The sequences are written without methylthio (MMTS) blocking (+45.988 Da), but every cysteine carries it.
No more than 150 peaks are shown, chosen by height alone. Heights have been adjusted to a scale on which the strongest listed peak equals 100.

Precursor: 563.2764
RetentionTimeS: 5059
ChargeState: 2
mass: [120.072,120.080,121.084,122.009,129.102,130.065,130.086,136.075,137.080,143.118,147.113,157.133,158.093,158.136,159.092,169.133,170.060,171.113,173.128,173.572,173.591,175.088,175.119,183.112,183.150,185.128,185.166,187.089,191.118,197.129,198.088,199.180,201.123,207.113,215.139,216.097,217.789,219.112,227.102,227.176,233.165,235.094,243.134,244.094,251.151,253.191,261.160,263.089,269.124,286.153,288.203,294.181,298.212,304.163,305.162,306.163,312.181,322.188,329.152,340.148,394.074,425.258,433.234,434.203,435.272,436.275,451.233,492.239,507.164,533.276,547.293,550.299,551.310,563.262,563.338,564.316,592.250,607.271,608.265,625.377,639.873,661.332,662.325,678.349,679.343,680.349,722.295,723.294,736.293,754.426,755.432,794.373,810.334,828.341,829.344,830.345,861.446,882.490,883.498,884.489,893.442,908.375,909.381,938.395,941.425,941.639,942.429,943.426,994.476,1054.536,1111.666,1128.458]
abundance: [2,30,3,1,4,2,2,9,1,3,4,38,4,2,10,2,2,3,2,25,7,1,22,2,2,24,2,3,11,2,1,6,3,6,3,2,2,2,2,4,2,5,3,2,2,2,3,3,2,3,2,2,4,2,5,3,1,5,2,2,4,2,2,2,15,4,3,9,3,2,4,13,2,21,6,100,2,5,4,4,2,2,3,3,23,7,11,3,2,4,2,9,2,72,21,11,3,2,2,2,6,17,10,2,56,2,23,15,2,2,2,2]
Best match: ALLCEDLFR (very strong)
Mods: only the fixed ones
Formula: C49H80N12O14S2
Calculated mass: 1124.5358 Da
Cleavages seen: 7 of 8
Protein: Fatty-acid amide hydrolase 1 (Faah, O08914)
Location: 296-304
Organism: Mus musculus
Precursor neutral mass: 1124.538 Da
Order not shown by the fragments: A1-L2
Peak identities:
120.080	F immonium
121.084	F immonium 13C
157.133	a2+
158.093	y1-NH3+
158.136	a2+ 13C
175.119	y1+
185.128	b2+
199.180	internal LL-CO
227.176	internal LL
233.165	internal LF-CO
235.094	internal LC-CO
261.160	internal LF
263.089	internal LC
298.212	b3+
305.162	y2-NH3+
322.188	y2+
394.074	internal CED
435.272	y3+
436.275	y3+ 13C
533.276	y4-NH3+
550.299	y4+
661.332	y5-H2O+
679.343	y5+
680.349	y5+ 13C
810.334	y6-H2O+
828.341	y6+
829.344	y6+ 13C
830.345	y6+ 13C2
941.425	y7+
942.429	y7+ 13C
943.426	y7+ 13C2

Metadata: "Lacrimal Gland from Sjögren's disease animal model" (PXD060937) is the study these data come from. The origin of the sample is Mus musculus. Proteolytic enzyme: trypsin. For these measurements the instrument was Orbitrap Fusion ETD and fragmentation was done by HCD.